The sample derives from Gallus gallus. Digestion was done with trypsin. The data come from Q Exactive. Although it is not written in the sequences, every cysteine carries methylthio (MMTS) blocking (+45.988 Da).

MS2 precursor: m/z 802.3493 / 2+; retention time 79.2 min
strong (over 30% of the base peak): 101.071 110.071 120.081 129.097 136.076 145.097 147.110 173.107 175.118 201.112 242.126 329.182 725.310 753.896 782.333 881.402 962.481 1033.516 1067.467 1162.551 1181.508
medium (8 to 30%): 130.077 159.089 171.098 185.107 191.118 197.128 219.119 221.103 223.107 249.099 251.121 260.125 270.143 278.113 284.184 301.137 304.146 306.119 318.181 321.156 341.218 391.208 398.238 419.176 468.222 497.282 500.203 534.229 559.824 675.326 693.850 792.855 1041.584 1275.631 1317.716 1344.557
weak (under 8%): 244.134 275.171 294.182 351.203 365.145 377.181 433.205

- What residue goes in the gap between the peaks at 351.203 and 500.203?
  The gap comes to 149.000. The residue that fits is cysteine (C) with methylthio (MMTS) blocking, residue mass 148.997.

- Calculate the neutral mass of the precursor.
  Applying (m/z − 1.00728) × 2 yields 1602.684 Da.

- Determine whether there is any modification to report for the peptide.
  None to report.

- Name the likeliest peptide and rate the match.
  - TASYNGEVGPQCGFK, very high, 99%

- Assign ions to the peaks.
  y2+ 294.182 | y3+ 351.203 | y4+ 500.203 | y6+ 725.310 | y7+ 782.333 | y8+ 881.402 | y10+ 1067.467 | y11+ 1181.508 | b3+ 260.125 | a2+ 145.097 | int. SYN 365.145 | imm. Q 101.071 | imm. F 120.081 | imm. Y 136.076

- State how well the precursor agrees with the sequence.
  We calculate m/z 802.3476, so the error is +2.1 ppm.

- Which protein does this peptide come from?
  Protein-glutamine gamma-glutamyltransferase 2 (TGM2, Q01841), residues 513 to 527; number of other genes with the same peptide: 1.

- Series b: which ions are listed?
  b3.